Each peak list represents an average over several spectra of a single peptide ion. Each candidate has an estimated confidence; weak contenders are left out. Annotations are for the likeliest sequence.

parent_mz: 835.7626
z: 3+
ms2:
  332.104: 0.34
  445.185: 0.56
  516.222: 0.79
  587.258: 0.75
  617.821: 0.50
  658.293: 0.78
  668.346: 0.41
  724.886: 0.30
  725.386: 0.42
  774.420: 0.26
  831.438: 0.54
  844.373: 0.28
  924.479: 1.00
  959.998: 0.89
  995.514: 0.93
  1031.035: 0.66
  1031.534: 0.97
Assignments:
ion	m/z
b3+	332.104
b4+	445.185
b5+	516.222
b6+	587.258
y10++	617.821
b7+	658.293
y11++	668.346
y12++	724.886
y19+++	725.386
y13++	774.420
y14++	831.438
b8+	844.373
y15++	924.479
y16++	959.998
y17++	995.514
y18++	1031.035
y18++ isotope	1031.534
Top hit: SDELAAAWNVLTPIIHEIDQNR [0.90]
Order not shown by the fragments: S1-E3, P13-R22

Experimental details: The material is from Zea mays. Method used for fragmentation: CID.